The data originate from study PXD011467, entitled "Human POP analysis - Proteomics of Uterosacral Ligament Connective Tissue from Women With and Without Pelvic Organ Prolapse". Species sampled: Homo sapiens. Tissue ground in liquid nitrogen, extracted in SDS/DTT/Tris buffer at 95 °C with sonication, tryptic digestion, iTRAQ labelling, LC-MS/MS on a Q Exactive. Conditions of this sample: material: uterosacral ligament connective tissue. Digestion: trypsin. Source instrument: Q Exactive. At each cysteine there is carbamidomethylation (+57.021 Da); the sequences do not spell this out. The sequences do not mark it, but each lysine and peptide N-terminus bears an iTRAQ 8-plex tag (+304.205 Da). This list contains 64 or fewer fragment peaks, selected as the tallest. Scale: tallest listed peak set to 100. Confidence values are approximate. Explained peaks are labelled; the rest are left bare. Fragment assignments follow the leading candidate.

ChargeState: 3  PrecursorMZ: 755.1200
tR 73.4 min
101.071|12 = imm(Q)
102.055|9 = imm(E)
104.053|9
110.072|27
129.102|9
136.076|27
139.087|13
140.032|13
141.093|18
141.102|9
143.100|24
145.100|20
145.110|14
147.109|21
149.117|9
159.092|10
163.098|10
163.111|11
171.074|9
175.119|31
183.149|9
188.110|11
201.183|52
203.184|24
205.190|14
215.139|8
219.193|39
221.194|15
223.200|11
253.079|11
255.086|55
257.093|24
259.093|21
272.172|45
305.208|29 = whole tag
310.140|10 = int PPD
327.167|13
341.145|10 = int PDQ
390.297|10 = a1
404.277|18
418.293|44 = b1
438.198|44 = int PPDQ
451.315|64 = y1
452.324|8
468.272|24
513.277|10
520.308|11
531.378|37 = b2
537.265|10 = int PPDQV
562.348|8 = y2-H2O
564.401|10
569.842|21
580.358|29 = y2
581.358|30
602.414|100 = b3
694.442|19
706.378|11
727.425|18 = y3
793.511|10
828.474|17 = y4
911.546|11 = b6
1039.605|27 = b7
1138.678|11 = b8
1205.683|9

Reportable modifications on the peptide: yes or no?
No modifications to list.

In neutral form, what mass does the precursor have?
Multiplying (m/z − 1.00728) by 3 gives a neutral mass of 2262.338 Da.

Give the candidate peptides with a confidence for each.
IIAPPDQVIALTFEK
Reliability: confident

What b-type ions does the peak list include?
b1, b2, b3, b6, b7 and b8.